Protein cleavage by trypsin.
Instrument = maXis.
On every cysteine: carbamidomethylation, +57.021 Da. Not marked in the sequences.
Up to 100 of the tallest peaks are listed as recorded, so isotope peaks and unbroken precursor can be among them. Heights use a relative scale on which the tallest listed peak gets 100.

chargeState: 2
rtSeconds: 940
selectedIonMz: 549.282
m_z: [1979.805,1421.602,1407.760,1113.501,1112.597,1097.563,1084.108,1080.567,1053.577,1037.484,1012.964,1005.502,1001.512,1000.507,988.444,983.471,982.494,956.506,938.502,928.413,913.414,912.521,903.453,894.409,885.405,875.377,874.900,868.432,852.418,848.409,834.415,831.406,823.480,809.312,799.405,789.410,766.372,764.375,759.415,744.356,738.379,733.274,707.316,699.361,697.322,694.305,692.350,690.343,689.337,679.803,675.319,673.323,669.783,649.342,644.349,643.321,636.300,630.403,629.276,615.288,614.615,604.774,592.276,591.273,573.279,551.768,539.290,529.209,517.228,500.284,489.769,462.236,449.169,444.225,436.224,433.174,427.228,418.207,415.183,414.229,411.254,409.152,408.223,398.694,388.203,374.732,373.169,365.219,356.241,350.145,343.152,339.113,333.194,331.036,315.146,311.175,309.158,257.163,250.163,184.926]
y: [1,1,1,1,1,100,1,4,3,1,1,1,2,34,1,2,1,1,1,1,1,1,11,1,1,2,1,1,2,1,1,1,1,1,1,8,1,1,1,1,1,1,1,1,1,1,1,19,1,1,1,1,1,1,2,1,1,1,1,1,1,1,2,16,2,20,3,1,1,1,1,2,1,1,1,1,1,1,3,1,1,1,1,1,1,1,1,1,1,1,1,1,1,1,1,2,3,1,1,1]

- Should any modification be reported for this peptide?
  No modifications to list.

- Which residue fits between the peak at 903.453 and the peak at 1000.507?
  The match is proline (P): gap 97.054, residue mass 97.053.

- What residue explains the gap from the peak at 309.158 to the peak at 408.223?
  With a residue mass of 99.068, valine (V) matches the gap of 99.065.

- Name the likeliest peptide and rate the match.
  * PPNVVEESAR - very strong

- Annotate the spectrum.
  309.158 → b3+
408.223 → b4+
444.225 → y4-H2O+
462.236 → y4+
591.273 → y5+
592.276 → y5+ 13C
673.323 → y6-NH3+
690.343 → y6+
789.410 → y7+
852.418 → b8+
903.453 → y8+
982.494 → y9-H2O+
983.471 → y9-NH3+
1000.507 → y9+
1001.512 → y9+ 13C
1097.563 → precursor+

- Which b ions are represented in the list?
  b3, b4 and b8.